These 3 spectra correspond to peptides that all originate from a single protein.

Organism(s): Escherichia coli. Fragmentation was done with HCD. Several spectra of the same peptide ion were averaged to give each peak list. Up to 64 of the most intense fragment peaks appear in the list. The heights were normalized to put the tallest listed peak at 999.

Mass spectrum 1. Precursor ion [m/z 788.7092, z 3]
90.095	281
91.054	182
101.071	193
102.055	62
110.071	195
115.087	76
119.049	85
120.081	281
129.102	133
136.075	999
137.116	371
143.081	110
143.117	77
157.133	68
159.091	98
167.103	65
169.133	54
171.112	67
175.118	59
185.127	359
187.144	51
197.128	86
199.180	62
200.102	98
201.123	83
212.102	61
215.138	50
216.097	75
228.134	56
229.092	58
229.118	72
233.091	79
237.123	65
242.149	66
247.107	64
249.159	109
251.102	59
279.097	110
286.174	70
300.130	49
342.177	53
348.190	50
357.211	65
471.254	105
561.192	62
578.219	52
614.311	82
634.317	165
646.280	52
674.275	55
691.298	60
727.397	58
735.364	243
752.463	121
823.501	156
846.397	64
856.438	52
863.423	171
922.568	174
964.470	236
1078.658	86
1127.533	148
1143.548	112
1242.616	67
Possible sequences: {"YDANNIYLAAQYTQTYNATR[+10.0083]": "99%"}
Annotation: immonium Y (136.075); y1 (185.127); y6 (735.364); y8 (964.470); immonium Q (101.071); y7 (863.423); y5 (634.317); y9 (1127.533); b2 (279.097); y4 (471.254); y2 (286.174); y3 (357.211); y7-NH3 (846.397); b5-NH3 (561.192); b6 (691.298); a2 (251.102); b6-NH3 (674.275); int NNI (342.177); b5 (578.219); int YLA (348.190); int ANN (300.130)

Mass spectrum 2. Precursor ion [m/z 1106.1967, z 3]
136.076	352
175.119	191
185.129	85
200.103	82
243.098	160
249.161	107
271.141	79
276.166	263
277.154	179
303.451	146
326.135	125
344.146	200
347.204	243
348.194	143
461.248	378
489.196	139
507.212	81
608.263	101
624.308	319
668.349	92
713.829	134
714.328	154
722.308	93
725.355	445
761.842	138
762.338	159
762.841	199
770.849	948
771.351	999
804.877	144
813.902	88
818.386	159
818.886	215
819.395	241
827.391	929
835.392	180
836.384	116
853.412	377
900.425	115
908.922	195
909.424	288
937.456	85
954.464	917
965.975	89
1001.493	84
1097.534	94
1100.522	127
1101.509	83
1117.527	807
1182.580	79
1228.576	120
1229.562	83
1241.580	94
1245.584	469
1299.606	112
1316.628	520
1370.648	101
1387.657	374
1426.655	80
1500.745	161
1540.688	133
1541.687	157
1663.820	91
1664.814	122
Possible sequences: {"[+42.0106]-AETYTGGLKYDANNIYLAAQYTQTYNATR": "99%"}
Annotation: b14 2+ M+1 (771.351); b14 2+ (770.849); b15 2+ (827.391); y8 (954.464); y9 (1117.527); y11 (1316.628); y10 (1245.584); y6 (725.355); y4 (461.248); y7 (853.412); y12 (1387.657); immonium Y (136.076); y5 (624.308); b16 2+ M+1 (909.424); y2 (276.166); y3 (347.204); b15-NH3 2+ M+1 (819.395); b15-NH3 2+ (818.886); b3 (344.146); b14-NH3 2+ M+1 (762.841); b16 2+ (908.922); y1 (175.119); b8 (835.392); int IY (277.154); y13 (1500.745); b2 (243.098); b14-NH3 2+ (762.338); b15-H2O 2+ (818.386); b14 M+1 (1541.687); b13 2+ M+1 (714.328); int YLA (348.194); b4-H2O (489.196); b14-H2O 2+ (761.842); b13 2+ (713.829); b14 (1540.688); b20 2+ (1100.522); b3-H2O (326.135); y14 M+1 (1664.814); y10-NH3 (1228.576); y7-NH3 (836.384); y11-NH3 (1299.606); int IY-CO (249.161); b5 (608.263); y12-NH3 (1370.648); b11 (1241.580); b7 (722.308); y14 (1663.820); int LA (185.129); y10-NH3 M+1 (1229.562); int AQ (200.103); b4 (507.212); b13 (1426.655); int AAQ (271.141)

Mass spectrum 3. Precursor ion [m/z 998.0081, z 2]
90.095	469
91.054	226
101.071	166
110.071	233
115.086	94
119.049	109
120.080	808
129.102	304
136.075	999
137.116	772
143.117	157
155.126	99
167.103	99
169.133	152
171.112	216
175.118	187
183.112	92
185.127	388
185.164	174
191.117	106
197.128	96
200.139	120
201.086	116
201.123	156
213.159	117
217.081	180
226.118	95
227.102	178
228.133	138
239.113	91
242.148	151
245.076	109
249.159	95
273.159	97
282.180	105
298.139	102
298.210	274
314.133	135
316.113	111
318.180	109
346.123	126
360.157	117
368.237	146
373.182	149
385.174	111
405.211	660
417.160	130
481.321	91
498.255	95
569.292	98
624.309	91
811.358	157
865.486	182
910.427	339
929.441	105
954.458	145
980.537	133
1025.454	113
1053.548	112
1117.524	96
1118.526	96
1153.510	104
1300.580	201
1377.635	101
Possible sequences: {"VAFAGLK[+8.0142]FQDVGSFDYGR[+10.0083]": "99%"}
Annotation: immonium Y (136.075); immonium F (120.080); y3 (405.211); y1 (185.127); y8 (910.427); b2 (171.112); y11 (1300.580); immonium Q (101.071); y7 (811.358); a2 (143.117); y2 (242.148); y9 (1025.454); b3 (318.180); y10 (1153.510)

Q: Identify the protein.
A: Outer membrane porin C (ompC, P06996).

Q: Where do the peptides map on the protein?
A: VAFAGLKFQDVGSFDYGR (96-113), AETYTGGLKYDANNIYLAAQYTQTYNATR (239-267), YDANNIYLAAQYTQTYNATR (248-267).

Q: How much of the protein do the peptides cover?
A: They cover 13% of the protein, 47 of its 367 residues.